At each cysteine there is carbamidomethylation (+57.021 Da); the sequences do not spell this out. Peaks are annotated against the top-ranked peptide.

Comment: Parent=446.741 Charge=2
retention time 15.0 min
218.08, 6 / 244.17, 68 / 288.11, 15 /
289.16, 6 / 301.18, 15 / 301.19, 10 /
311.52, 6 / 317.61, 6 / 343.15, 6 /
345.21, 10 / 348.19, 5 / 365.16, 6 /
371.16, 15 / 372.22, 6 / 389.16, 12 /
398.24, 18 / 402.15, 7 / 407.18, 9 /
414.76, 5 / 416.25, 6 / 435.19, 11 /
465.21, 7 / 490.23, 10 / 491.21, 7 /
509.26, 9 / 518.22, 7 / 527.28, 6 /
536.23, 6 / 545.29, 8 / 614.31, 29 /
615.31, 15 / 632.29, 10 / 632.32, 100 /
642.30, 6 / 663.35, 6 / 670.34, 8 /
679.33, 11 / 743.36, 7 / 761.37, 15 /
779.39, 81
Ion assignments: 632.32 = y6, 779.39 = y7, 244.17 = y2, 614.31 = y6-H2O, 398.24 = y4-H2O, 761.37 = y7-H2O, 288.11 = SEA internal, 389.16 = SEAT internal, 435.19 = FSEA internal, 345.21 = y3, 545.29 = y5, 527.28 = y5-H2O, 416.25 = y4, 348.19 = b3
Candidates: {"IFSEATPK": 0.99}
Formula: C41H65N9O13
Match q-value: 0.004
Observed mass: 891.467 Da

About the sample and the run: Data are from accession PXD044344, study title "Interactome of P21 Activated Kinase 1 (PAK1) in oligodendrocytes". Material from Rattus norvegicus was analysed. Recorded for this sample: material: primary oligodendrocyte culture cells; treatment: anti-PAK1 immunoprecipitation; time: 4 days in vitro; extract: PAK1 immunoprecipitate, in-gel trypsin digest. Digestion was done with trypsin. Instrument: timsTOF Pro.